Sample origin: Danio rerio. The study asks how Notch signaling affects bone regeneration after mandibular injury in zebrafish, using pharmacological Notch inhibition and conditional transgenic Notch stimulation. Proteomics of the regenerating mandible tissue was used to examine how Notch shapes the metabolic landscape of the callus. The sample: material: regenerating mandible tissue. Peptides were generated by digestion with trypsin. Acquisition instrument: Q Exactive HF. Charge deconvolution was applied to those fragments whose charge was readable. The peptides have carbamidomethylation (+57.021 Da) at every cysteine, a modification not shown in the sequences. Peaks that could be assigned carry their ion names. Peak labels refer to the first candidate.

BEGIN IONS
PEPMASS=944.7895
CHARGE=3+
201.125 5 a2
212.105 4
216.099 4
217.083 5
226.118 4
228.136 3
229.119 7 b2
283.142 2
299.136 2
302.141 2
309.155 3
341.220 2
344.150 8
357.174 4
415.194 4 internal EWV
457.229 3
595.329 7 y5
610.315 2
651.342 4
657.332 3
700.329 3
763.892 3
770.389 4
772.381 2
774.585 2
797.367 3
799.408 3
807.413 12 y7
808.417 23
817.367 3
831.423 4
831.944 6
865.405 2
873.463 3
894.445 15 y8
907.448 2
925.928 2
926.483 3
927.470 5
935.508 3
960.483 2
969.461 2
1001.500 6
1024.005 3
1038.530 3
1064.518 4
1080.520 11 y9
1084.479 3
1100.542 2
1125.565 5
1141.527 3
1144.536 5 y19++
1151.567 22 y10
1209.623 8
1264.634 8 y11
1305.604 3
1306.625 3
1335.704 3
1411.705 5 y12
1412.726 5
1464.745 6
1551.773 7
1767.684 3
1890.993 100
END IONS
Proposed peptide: LDTTNNQGYEWVFLAWSPDHSPVR
Posterior probability: 0.90
Mods: none; Monoisotopic mass: 2831.3303 Da; Matched intensity: 25%; Bond coverage: 9 of 23; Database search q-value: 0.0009; From protein: Twinfilin-1 (twf1b, Q6DKF4); Position in protein: 73-96; Species: Danio rerio